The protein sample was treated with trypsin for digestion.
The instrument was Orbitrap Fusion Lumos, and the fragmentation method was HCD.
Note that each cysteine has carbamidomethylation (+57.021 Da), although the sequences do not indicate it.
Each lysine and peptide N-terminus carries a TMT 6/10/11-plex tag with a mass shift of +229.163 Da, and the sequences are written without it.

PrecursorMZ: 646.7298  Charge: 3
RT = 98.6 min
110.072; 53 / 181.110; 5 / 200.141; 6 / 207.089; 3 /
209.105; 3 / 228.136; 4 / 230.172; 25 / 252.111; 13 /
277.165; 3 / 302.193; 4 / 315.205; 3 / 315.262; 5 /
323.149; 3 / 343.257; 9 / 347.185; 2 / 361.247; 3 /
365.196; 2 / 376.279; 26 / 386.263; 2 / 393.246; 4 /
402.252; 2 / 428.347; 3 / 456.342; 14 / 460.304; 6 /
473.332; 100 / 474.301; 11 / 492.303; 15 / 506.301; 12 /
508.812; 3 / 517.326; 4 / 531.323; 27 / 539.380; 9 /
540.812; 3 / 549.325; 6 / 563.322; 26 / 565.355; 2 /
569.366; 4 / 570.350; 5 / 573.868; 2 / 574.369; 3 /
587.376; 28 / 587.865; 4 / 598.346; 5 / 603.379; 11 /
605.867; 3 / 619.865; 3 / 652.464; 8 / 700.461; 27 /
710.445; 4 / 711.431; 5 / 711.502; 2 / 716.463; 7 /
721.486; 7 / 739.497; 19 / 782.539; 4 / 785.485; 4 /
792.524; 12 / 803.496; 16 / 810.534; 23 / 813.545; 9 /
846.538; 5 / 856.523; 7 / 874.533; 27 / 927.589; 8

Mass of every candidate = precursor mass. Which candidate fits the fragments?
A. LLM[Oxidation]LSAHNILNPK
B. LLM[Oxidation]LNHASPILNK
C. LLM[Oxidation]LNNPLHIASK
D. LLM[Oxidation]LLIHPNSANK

Choice A, LLM[Oxidation]LSAHNILNPK.

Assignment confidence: very strong, 99%
Matched peaks:
mz,ion
473.33,y2
110.07,imm. H
587.38,y3
874.53,b6
700.46,y4
376.28,y1
563.32,b8^2+
230.17,cleaved tag
810.53,b6-CH4SO
739.50,b5-CH4SO
803.50,b5
456.34,b2
252.11,internal HN
506.30,b7^2+
603.38,b3
343.26,b1
813.55,y5
539.38,b3-CH4SO
652.46,b4-CH4SO
927.59,y6
716.46,b4
856.52,b6-H2O
200.14,internal NI-CO
181.11,internal AH-CO
846.54,a6
315.26,a1
570.35,y3-NH3
228.14,internal NI
785.49,b5-H2O
569.37,y3-H2O
619.87,b9^2+
323.15,internal AHN
428.35,a2
209.11,internal AH
365.20,internal HNI